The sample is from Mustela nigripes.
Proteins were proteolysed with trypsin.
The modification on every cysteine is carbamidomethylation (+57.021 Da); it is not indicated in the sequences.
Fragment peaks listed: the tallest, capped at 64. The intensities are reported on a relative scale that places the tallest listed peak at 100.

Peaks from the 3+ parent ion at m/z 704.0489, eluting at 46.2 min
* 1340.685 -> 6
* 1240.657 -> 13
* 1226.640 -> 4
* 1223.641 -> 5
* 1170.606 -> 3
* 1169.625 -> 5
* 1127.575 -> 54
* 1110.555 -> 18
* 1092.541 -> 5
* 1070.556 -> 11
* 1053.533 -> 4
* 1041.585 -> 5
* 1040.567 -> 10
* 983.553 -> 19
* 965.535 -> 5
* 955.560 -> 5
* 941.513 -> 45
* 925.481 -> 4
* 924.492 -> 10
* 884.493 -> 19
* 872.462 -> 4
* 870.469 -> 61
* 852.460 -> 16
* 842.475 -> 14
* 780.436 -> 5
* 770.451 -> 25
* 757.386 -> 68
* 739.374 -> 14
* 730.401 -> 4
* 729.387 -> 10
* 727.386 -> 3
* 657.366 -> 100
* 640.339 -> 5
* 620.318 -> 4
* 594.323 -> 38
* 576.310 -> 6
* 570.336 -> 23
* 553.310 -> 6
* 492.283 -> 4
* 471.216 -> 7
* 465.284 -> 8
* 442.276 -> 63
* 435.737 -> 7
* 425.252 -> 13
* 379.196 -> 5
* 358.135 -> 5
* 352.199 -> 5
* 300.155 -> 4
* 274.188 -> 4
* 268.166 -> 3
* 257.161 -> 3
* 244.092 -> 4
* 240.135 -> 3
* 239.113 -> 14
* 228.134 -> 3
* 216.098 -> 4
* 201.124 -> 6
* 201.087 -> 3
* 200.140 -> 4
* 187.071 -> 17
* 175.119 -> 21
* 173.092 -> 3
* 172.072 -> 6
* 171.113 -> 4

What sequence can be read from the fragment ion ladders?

The neutral mass calculated from the precursor m/z 704.0489 and charge 3+ is 2109.125 Da.

We read the y series from the C-terminus, starting from water plus a proton (19.018):
y1 175.119: +156.101 = R
y2 274.188: +99.069 = V
y4 442.276: +168.088 = a gap that could be A + P
y5 570.336: +128.060 = Q
y6 657.366: +87.030 = S
y7 770.451: +113.085 = L/I
y8 884.493: +114.042 = N
y9 941.513: +57.020 = G
y10 1070.556: +129.043 = E
y11 1127.575: +57.019 = G
y12 1240.657: +113.082 = L/I
From the last y ion up to MH+: 869.48 = a gap that this step does not resolve

The b series is read from the N-terminus and starts from a proton (1.007):
b2 239.113: +238.106 = a gap that could be H + T
b3 352.199: +113.086 = L/I
b4 465.284: +113.085 = L/I
b5 594.323: +129.039 = E
b6 757.386: +163.063 = Y
b7 870.469: +113.083 = L/I
b8 983.553: +113.084 = L/I
b9 1040.567: +57.014 = G
b10 1169.625: +129.058 = E
b11 1226.640: +57.015 = G
b12 1340.685: +114.045 = N

These steps get as far as <238.106>LLEYLLGEGNLSQ<168.088>VR, leaving the gaps open. L is written for L/I.

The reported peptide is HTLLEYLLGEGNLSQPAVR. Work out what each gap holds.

HT accounts for the 238.106 gap (calc. 238.107).
PA accounts for the 168.088 gap (calc. 168.090).
The peptide's calculated mass is 2109.122 Da.

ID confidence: 99%
Ions assigned:
mz,ion
171.113,int. LG
172.072,int. GN
175.119,y1
187.071,int. GE
200.140,int. NL-28
201.124,int. LS
216.098,int. SQ
228.134,int. NL
239.113,b2
244.092,int. GEG
257.161,y2-17
268.166,int. PAV
274.188,y2
300.155,int. LGE
352.199,b3
358.135,int. GEGN
379.196,b6^2+
425.252,y4-17
435.737,b7^2+
442.276,y4
465.284,b4
492.283,b8^2+
553.310,y5-17
570.336,y5
576.310,b5-18
594.323,b5
640.339,y6-17
657.366,y6
727.386,b13^2+
729.387,a6
739.374,b6-18
757.386,b6
770.451,y7
842.475,a7
852.460,b7-18
870.469,b7
884.493,y8
924.492,y9-17
941.513,y9
955.560,a8
965.535,b8-18
983.553,b8
1040.567,b9
1053.533,y10-17
1070.556,y10
1110.555,y11-17
1127.575,y11
1169.625,b10
1223.641,y12-17
1226.640,b11
1240.657,y12
1340.685,b12